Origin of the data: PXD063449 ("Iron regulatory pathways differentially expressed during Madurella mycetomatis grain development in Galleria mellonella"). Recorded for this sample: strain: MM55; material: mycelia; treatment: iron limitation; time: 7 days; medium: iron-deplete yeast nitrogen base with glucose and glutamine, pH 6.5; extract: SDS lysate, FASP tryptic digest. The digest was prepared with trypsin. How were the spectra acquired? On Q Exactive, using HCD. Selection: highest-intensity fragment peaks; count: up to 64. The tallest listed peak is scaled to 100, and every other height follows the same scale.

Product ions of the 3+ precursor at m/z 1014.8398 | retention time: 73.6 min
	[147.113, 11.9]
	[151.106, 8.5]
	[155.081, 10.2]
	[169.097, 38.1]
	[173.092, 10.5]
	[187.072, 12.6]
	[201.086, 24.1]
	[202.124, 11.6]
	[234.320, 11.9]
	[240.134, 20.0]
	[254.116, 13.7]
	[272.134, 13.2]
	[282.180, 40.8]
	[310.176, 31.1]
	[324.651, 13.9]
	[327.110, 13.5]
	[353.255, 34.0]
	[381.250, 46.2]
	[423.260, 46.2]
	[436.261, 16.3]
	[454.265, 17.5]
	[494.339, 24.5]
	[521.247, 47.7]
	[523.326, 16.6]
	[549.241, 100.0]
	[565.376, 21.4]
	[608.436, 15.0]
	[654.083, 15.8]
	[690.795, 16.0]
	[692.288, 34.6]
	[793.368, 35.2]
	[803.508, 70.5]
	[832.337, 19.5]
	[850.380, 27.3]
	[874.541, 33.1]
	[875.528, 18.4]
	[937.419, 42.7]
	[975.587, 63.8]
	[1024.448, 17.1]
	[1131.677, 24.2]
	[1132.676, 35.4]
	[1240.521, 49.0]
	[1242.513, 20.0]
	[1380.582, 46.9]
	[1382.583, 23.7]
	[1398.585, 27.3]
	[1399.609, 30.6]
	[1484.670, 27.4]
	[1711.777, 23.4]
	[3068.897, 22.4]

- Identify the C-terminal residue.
  Lysine, written K.

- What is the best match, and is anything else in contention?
  RDNYPFGSSTDASLAEAEGVTAPALVLYK
Match probability: 0.99

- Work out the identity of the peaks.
  549.24: b_4; 803.51: y_7; 975.59: y_9; 1240.52: b_11; 521.25: a_4; 1380.58: b_13-H2O; 381.25: internal PALV; 423.26: y_3; 937.42: b_8; 282.18: internal PAL; 169.10: internal AP; 793.37: b_6; 874.54: y_8; 310.18: y_2; 850.38: b_7; 1398.59: b_13; 1131.68: y_11; 201.09: internal AE; 240.13: internal APA; 1024.45: b_9; 690.80: b_13-H2O 2+; 272.13: b_2; 187.07: internal DA; 147.11: y_1; 173.09: internal TA; 155.08: internal TA-H2O

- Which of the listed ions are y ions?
  y1, y2, y3, y7, y8, y9 and y11.

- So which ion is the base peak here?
  At m/z 549.241 the ion is b_4, which denotes the first 4 residues (RDNY), charge 1+.

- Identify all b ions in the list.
  b2, b4, b6, b7, b8, b9, b11 and b13.